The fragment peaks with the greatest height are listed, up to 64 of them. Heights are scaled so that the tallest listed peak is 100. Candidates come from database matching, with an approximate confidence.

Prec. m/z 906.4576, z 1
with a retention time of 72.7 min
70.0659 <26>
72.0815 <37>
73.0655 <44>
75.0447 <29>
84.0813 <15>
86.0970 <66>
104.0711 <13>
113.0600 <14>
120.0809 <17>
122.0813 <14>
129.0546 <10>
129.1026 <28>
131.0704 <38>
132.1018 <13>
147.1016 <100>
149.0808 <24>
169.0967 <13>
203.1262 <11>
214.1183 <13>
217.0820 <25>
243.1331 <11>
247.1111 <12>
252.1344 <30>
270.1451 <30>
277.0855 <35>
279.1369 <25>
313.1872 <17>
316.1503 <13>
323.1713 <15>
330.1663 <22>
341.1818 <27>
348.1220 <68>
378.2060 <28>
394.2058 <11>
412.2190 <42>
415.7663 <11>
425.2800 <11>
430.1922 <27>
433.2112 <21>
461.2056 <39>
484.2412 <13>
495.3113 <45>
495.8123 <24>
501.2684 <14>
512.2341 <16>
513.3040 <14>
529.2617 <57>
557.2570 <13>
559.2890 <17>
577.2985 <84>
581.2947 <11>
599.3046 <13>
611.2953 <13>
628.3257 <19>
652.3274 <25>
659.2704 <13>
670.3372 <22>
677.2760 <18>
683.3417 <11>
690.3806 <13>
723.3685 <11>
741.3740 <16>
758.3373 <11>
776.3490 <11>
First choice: SELPATAAF (confidence 0.99)
Formula: C41H63N9O14 | Calculated mass: 905.4494 Da | Precursor mass error: +1.0 ppm | Explained intensity: 32% | Bonds covered: 5 of 8 | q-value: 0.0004 | Organism: Homo sapiens
Peak annotations:
immonium P: 70.0659
immonium L/I: 86.0970
immonium F: 120.0809
b2: 217.0820
int PAT-H2O: 252.1344
int PAT: 270.1451
b3: 330.1663
int PATA: 341.1818
int PATAA: 412.2190
y6-H2O: 559.2890
y6: 577.2985
b6-H2O: 581.2947
b6: 599.3046
b7-H2O: 652.3274
b7: 670.3372
y7: 690.3806
b8-H2O: 723.3685
b8: 741.3740
Probable co-eluting peptide: TDVNVVM[Oxidation]L (1+, m/z 906.46): y1 132.1018, y2 279.1369, b3 316.1503, y3 378.2060, b4 430.1922, b5 529.2617, b6 628.3257

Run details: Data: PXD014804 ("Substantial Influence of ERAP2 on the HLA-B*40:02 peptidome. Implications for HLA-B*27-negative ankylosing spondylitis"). The sample material stems from Homo sapiens. Conditions of this sample: strain: HMy2.C1R transfected with HLA-B*40:02; material: B lymphoblastoid cells; extract: HLA class I-bound peptides (W6/32 immunoaffinity, acid elution). No enzymatic digestion preceded the measurement of these peptides. The measurements used Q Exactive as the mass spectrometer and HCD for fragmentation.